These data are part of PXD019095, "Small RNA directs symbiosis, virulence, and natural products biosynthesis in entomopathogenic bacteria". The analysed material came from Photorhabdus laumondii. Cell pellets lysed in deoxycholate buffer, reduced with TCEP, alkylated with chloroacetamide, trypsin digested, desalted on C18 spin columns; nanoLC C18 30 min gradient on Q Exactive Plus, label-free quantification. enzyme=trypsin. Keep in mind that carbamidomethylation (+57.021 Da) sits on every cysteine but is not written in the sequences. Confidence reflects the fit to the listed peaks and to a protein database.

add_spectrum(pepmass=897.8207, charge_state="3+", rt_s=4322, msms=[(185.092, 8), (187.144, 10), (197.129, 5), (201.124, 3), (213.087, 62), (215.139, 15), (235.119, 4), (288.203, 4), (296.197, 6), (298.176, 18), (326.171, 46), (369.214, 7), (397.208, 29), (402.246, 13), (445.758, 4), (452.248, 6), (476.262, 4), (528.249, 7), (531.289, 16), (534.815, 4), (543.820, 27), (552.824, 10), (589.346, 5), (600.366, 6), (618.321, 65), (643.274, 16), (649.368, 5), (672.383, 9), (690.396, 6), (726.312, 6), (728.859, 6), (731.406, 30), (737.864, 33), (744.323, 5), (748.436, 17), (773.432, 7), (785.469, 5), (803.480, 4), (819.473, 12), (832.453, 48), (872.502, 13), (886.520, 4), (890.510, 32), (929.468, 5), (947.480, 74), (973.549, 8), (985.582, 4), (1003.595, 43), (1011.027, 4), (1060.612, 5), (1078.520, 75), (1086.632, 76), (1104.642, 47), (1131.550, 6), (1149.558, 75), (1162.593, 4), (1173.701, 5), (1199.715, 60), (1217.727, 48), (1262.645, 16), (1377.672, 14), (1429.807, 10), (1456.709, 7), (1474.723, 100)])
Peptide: ITVTPHVAAITIPDIAMDTISENIR (very high, 99%)
Mods: none
Molecular formula: C118H199N31O38S
Precursor mass error: +3.3 ppm
Bonds covered: 19 of 24
Source protein: Glyoxylate/hydroxypyruvate reductase A (ghrA, Q7N571)
Position in protein: 271-295
Protein's organism: Photorhabdus laumondii
Measured neutral mass: 2690.440 Da
Identified fragments: internal-PD-CO at 185.092; a2 at 187.144; b2-H2O at 197.129; internal-TV at 201.124; internal-PD at 213.087; b2 at 215.139; internal-PH at 235.119; y2 at 288.203; b3-H2O at 296.197; internal-VTP at 298.176; internal-IPD at 326.171; internal-PDIA at 397.208; y3 at 402.246; b9^2+ at 445.758; internal-PHVAA at 476.262; internal-PDIAM at 528.249; y4 at 531.289; b11-H2O^2+ at 543.820; b11^2+ at 552.824; internal-PHVAAI at 589.346; b12-H2O^2+ at 600.366; y5 at 618.321; internal-PDIAMD at 643.274; b6 at 649.368; y13-H2O^2+ at 728.859; y6 at 731.406; y13^2+ at 737.864; b7 at 748.436; b8 at 819.473; y7 at 832.453; b9-H2O at 872.502; b9 at 890.510; y8-H2O at 929.468; y8 at 947.480; b10-H2O at 985.582; b10 at 1003.595; y9 at 1078.520; b11-H2O at 1086.632; b11 at 1104.642; y10-H2O at 1131.550; y10 at 1149.558; b12-H2O at 1199.715; b12 at 1217.727; y11 at 1262.645; y12 at 1377.672; b14 at 1429.807; y13-H2O at 1456.709; y13 at 1474.723